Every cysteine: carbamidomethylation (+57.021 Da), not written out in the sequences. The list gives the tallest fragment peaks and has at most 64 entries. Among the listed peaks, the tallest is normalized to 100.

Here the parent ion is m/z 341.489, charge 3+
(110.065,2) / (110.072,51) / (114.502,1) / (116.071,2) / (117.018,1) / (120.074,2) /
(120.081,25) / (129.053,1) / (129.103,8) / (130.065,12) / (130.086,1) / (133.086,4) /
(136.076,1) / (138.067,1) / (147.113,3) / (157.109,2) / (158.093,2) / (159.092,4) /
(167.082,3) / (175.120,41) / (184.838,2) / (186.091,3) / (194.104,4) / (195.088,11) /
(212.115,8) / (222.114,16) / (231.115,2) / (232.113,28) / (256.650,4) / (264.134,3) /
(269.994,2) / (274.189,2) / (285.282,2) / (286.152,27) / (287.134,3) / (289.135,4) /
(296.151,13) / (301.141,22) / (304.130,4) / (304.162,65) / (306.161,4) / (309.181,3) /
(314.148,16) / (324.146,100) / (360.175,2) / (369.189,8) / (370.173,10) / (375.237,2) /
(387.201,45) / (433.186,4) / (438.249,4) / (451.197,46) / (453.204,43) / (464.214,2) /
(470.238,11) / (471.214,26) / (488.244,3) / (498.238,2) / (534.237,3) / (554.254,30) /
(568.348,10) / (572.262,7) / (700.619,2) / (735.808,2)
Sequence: HWFTM(ox)ER
Estimated probability: 99%
Formula: C46H63N13O12S; Calculated monoisotopic mass: 1021.4440 Da; Explained intensity: 69%; Stretches of unproven order: H1-W2
Peak labels:
110.07	imm H
120.08	imm F
157.11	y1-H2O
158.09	y1-NH3
159.09	imm W
175.12	y1
286.15	y2-H2O
287.13	y2-NH3
296.15	a2
304.16	y2
324.15	b2
387.20	y3-CH4SO
433.19	y3-H2O
451.20	y3
453.20	b3-H2O
471.21	b3
488.24	y4-CH4SO
534.24	y4-H2O
554.25	b4-H2O
572.26	b4

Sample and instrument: The sample was obtained from Homo sapiens. The proteins were cleaved with trypsin. The fragmentation method was HCD.